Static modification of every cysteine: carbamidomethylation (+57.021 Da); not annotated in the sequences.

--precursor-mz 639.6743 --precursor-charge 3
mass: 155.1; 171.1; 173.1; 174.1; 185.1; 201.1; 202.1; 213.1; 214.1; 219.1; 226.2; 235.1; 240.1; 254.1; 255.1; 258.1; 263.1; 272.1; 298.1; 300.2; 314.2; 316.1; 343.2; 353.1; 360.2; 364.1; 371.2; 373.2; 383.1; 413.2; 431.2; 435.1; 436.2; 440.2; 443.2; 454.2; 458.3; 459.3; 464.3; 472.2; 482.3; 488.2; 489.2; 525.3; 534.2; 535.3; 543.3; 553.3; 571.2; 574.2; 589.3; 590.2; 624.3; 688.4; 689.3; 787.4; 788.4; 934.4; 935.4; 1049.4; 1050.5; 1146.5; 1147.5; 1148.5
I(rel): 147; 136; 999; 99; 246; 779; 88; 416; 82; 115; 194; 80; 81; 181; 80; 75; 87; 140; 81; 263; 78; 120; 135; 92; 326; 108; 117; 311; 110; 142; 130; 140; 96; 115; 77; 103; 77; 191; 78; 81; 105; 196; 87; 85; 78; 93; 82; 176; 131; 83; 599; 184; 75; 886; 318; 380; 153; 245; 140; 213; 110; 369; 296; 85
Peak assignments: 155.1: y1; 173.1: a2; 201.1: b2; 226.2: y2; 272.1: a3; 300.2: b3; 343.2: a4; 353.1: b4-H2O; 371.2: b4; 373.2: y3; 440.2: b5-H2O; 458.3: b5; 488.2: y4; 489.2: y4 isotope; 525.3: y9^2+; 553.3: b6-H2O; 571.2: b6 or y5-H2O; 574.2: y10^2+; 589.3: y5; 590.2: y5 isotope; 624.3: b7-H2O; 688.4: y6; 689.3: y6 isotope; 787.4: y7; 788.4: y7 isotope; 934.4: y8; 935.4: y8 isotope; 1049.4: y9; 1050.5: y9 isotope; 1146.5: y10; 1147.5: y10 isotope
Peptide matches:
* SLVASLAEPDFVVTDFAK(+8), 99%
Modified residues: a heavy SILAC label on K18
Elemental formula: C82[13C]6H137N17[15N]2O28
Bonds covered: 14 of 17
Order not fixed by the main ion series: S1-L2, L6-E8

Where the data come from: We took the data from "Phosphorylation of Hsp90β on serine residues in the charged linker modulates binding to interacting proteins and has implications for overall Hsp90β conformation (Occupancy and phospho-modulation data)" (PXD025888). The sample derives from Homo sapiens. The experiment used Orbitrap Fusion as its mass spectrometer. MS2 resolution: low (0.5 m/z tolerance).